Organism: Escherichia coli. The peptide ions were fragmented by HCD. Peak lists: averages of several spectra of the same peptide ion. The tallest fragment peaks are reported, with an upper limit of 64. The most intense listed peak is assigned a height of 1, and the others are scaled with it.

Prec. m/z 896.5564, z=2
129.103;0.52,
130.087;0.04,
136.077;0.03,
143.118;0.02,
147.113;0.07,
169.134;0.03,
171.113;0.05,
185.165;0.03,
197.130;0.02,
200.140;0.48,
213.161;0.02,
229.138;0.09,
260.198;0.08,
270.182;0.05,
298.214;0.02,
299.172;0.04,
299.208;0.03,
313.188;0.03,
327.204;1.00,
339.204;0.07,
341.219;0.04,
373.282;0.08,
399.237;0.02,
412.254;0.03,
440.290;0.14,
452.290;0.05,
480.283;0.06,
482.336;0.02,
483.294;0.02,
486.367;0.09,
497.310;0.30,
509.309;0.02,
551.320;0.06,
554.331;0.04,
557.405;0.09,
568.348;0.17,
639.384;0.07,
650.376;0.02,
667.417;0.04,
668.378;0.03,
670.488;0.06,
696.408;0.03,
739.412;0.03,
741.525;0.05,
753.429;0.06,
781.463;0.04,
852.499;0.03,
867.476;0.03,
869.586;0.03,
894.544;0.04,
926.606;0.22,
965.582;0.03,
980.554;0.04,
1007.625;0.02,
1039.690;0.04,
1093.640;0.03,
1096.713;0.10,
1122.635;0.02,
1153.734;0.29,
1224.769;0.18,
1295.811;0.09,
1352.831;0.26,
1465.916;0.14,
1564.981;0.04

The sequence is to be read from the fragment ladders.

The precursor at m/z 896.5564 with charge 2+ has a neutral mass of 1791.098 Da.

The y series is read from the C-terminus and starts from water plus a proton (19.018):
y1 147.113: +128.095 = K
y2 260.198: +113.085 = L/I
y3 373.282: +113.084 = L/I
y4 486.367: +113.085 = L/I
y5 557.405: +71.038 = A
y6 670.488: +113.083 = L/I
y7 741.525: +71.037 = A
y8 869.586: +128.061 = Q
y9 926.606: +57.020 = G
y10 1039.690: +113.084 = L/I
y11 1096.713: +57.023 = G
y12 1153.734: +57.021 = G
y13 1224.769: +71.035 = A
y14 1295.811: +71.042 = A
y15 1352.831: +57.020 = G
y16 1465.916: +113.085 = L/I
y17 1564.981: +99.065 = V
What is left from the last y ion to MH+: 227.12 = a gap consistent with A + R, or L/I + N, or Q + V

Reading from the N-terminal end, the b series starts at a proton (1.007):
b? 327.204: +326.197 = a stretch of undetermined residues
b? 440.290: +113.086 = L/I
b? 497.310: +57.020 = G
b? 568.348: +71.038 = A
b? 639.384: +71.036 = A
b? 696.408: +57.024 = G
b? 753.429: +57.021 = G
b? 1122.635: +369.206 = a stretch of undetermined residues

From these steps alone: {227.12}VLGAAGGLGQALALLLK. L is written for L/I.

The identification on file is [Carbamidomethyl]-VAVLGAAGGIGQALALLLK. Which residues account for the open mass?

Gap 227.12 -> [Carbamidomethyl]-VA (227.127)
Calculated mass 1791.098 Da; observed 1791.098 Da.

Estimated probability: 99%
Marked peaks:
- y1, 147.11
- y2, 260.20
- y3, 373.28
- y4, 486.37
- y5, 557.41
- y6, 670.49
- y7, 741.53
- y8, 869.59
- y9, 926.61
- y10, 1039.69
- y11, 1096.71
- y12, 1153.73
- y13, 1224.77
- y14, 1295.81
- y15, 1352.83
- y16, 1465.92
- y17, 1564.98
- b3, 327.20
- b4, 440.29
- b5, 497.31
- b6, 568.35
- b7, 639.38
- b8, 696.41
- b9, 753.43
- b13, 1122.64
- y1-NH3, 130.09
- a1, 129.10
- a2, 200.14
- a3, 299.21
- internal AV-CO, 143.12
- internal AV, 171.11
- internal VL-CO, 185.17
- internal VL, 213.16
- internal VLG, 270.18
- internal LAL, 298.21
- internal IGQ, 299.17
- internal QAL, 313.19
- internal AVLG, 341.22